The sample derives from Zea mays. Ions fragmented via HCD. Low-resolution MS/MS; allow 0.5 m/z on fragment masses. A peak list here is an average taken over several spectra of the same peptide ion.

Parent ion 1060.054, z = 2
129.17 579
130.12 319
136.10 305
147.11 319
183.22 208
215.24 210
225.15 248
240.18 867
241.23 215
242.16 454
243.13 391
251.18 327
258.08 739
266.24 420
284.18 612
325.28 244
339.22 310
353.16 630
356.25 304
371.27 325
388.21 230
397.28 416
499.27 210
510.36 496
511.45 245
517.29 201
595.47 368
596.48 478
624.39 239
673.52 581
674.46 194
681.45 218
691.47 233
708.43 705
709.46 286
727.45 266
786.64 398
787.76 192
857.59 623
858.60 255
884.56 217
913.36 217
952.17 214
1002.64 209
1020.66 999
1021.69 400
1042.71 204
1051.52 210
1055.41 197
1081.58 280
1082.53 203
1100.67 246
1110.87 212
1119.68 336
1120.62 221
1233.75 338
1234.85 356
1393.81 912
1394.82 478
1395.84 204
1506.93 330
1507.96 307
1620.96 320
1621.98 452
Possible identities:
* EQLQNLC(+57.02)NVYALYILHK, probability 0.99
Chemical formula: C96H151N25O27S
Monoisotopic mass: 2118.0932 Da
Share of listed intensity explained: 61%
Ions assigned: 147.11 is y1, 284.18 is y2, 397.28 is y3, 510.36 is y4, 673.52 is y5, 786.64 is y6, 857.59 is y7, 1020.66 is y8, 1119.68 is y9, 1233.75 is y10, 1393.81 is y11, 1506.93 is y12, 1620.96 is y13, 258.08 is b2, 371.27 is b3, 499.27 is b4, 129.17 is y1-H2O, 266.24 is y2-H2O, 1002.64 is y8-H2O, 240.18 is b2-H2O, 353.16 is b3-H2O, 708.43 is b6-H2O, 1081.58 is b9-H2O, 136.10 is immonium Y, 674.46 is y5 isotope, 787.76 is y6 isotope, 858.60 is y7 isotope, 1021.69 is y8 isotope, 1120.62 is y9 isotope, 1394.82 is y11 isotope, 1507.96 is y12 isotope